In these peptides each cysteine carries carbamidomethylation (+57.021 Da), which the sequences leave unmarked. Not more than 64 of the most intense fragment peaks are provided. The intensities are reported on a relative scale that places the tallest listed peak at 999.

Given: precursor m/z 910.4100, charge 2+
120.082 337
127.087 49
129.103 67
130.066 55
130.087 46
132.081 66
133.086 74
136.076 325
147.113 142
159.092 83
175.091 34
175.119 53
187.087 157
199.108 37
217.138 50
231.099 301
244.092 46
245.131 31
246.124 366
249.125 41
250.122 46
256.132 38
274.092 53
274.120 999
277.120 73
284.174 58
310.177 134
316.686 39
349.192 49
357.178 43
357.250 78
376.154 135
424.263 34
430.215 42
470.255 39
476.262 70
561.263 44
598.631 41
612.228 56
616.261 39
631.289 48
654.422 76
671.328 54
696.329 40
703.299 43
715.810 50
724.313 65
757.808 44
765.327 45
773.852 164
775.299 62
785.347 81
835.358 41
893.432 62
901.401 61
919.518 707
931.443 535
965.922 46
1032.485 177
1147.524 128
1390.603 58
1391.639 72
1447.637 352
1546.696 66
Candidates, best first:
1) SWVGGGEDTPYSNWHK - 0.99
PTMs: none | Molecular formula: C82H110N22O26 | Calculated monoisotopic mass: 1818.7962 Da | Matched intensity: 53% | Bond coverage: 10 of 15 | From protein: Complement component C1q receptor (CD93, Q9NPY3) | Residues: 115-130 | Taxon: Homo sapiens | Order taken from the database: S1-W2, G5-E7, P10-Y11, S12-N13
Fragment ions:
120.082 337 unassigned
127.087 49 unassigned
129.103 67 y1-H2O
130.066 55 unassigned
130.087 46 y1-NH3
132.081 66 unassigned
133.086 74 unassigned
136.076 325 imm. Y
147.113 142 y1
159.092 83 imm. W
175.091 34 unassigned
175.119 53 unassigned
187.087 157 unassigned
199.108 37 int TP
217.138 50 unassigned
231.099 301 unassigned
244.092 46 int GGE
245.131 31 unassigned
246.124 366 a2
249.125 41 unassigned
250.122 46 unassigned
256.132 38 unassigned
274.092 53 unassigned
274.120 999 b2
277.120 73 unassigned
284.174 58 y2
310.177 134 unassigned
316.686 39 unassigned
349.192 49 unassigned
357.178 43 unassigned
357.250 78 unassigned
376.154 135 unassigned
424.263 34 unassigned
430.215 42 b4
470.255 39 y3
476.262 70 unassigned
561.263 44 unassigned
598.631 41 unassigned
612.228 56 unassigned
616.261 39 unassigned
631.289 48 unassigned
654.422 76 unassigned
671.328 54 y5
696.329 40 unassigned
703.299 43 unassigned
715.810 50 y13-NH3++
724.313 65 y13++
757.808 44 unassigned
765.327 45 y14-NH3++
773.852 164 y14++
775.299 62 unassigned
785.347 81 unassigned
835.358 41 unassigned
893.432 62 unassigned
901.401 61 prec-H2O++
919.518 707 unassigned
931.443 535 y7
965.922 46 unassigned
1032.485 177 y8
1147.524 128 y9
1390.603 58 y12
1391.639 72 unassigned
1447.637 352 y13
1546.696 66 y14

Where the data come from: The analysed material came from Homo sapiens. Fragmentation was carried out by HCD.